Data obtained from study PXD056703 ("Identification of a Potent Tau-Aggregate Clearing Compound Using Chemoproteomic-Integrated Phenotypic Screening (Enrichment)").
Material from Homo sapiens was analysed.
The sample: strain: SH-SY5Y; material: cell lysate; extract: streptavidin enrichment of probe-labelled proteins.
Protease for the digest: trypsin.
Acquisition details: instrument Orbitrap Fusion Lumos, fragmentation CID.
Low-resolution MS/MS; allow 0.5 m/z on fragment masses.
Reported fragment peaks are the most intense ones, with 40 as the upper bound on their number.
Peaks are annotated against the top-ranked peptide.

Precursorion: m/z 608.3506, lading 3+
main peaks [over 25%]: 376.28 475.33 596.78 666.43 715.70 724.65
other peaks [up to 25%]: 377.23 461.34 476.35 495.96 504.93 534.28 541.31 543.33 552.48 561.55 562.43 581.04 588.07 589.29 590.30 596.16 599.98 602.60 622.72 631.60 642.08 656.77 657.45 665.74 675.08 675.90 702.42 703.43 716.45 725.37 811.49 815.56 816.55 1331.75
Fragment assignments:
- 376.28: y1
- 377.23: y1 isotope
- 475.33: y2
- 476.35: y2 isotope
- 495.96: y7-H2O^2
- 504.93: y7^2
- 552.48: y8-H2O^2
- 561.55: y8^2
- 562.43: y3
- 581.04: b10^2
- 589.29: b5
- 602.60: prec-H2O^3
- 631.60: b11^2
- 675.08: b12^2
- 702.42: b6
- 703.43: b6 isotope
- 715.70: b13-H2O^2
- 724.65: b13^2
- 815.56: b7
- 1331.75: b12-NH3
Leading candidate: LAYLQILSEETSVK(+229.16), probability 99%
Molecular formula: C80[13C]4H140N17[15N]O26; Monoisotopic mass: 1822.0291 Da; Error: +0.5 ppm; Share of listed intensity explained: 66%; Species: Homo sapiens; Order not fixed by the main ion series: L1-Q5, S8-E10